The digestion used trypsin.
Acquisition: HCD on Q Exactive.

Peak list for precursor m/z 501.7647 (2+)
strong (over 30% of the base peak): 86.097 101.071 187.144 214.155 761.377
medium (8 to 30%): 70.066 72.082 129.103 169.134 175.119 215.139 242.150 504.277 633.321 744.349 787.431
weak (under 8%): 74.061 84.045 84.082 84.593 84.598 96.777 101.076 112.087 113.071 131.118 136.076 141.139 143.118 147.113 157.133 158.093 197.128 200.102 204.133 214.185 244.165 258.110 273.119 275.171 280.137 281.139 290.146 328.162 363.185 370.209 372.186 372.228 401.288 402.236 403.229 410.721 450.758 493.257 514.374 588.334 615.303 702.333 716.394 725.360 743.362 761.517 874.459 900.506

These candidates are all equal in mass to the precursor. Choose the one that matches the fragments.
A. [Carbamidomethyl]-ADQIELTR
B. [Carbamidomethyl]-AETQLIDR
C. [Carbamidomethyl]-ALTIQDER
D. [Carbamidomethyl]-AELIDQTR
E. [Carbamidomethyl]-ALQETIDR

E fits best.

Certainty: high, 85%
Peak labels: y(1) +R = 175.119 | y(2) +D = 290.146 | y(3) +I = 403.229 | y(4) +T = 504.277 | y(5) +E = 633.321 | y(6) +Q = 761.377 | y(7) +L = 874.459 | b(2) +[Carbamidomethyl]-AL = 242.150 | b(3) +Q = 370.209 | y(1)-NH3 = 158.093 | y(2)-NH3 = 273.119 | y(5)-H2O = 615.303 | y(6)-H2O = 743.362 | y(6)-NH3 = 744.349 | y(6)-H2O++ = 372.186 | a(1) = 101.071 | a(2) = 214.155 | int. TI-CO = 187.144 | int. TI-H2O = 197.128 | int. TI = 215.139 | int. QE = 258.110 | imm T = 74.061 | imm E-H2O = 84.045 | imm L/I = 86.097 | imm R-NH3 = 112.087